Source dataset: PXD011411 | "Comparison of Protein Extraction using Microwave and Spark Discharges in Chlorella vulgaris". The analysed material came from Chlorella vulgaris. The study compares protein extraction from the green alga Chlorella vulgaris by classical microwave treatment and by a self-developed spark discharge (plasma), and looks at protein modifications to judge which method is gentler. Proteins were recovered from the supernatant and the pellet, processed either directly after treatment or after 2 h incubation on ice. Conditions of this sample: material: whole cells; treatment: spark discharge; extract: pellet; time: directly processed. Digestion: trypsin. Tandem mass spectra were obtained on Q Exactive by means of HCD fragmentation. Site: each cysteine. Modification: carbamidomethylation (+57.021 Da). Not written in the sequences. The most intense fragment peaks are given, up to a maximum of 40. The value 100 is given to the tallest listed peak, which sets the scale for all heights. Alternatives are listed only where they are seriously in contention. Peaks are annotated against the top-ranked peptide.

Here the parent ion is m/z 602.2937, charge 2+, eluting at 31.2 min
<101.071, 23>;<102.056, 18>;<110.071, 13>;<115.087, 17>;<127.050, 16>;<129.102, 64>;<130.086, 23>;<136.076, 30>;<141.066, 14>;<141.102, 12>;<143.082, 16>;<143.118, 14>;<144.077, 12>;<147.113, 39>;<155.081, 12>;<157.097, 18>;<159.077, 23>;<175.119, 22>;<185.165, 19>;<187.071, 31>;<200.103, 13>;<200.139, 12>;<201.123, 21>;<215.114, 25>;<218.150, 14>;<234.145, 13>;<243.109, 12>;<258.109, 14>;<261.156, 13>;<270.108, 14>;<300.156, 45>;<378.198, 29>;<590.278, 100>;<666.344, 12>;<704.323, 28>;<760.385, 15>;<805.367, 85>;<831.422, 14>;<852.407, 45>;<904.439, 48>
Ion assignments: [(147.113, "y(1)+ +K"), (234.145, "y(2)+ +S"), (378.198, "y(4)+ +GS"), (590.278, "y(6)+ +PD"), (704.323, "y(7)+ +N"), (805.367, "y(8)+ +T"), (904.439, "y(9)+ +V"), (187.071, "b(2)+ +AD"), (300.156, "b(3)+ +I"), (129.102, "y(1)-H2O+"), (130.086, "y(1)-NH3+"), (159.077, "a(2)+"), (201.123, "internal VT"), (270.108, "internal PDG")]
First choice: ADIVTNPDGSSK
Conf.: firm
Mods: none
Formula: C49H82N14O21
Share of listed intensity explained: 56%
Bond coverage: 8 of 11
Residues the ladder does not order: A1-D2, P7-D8, G9-S10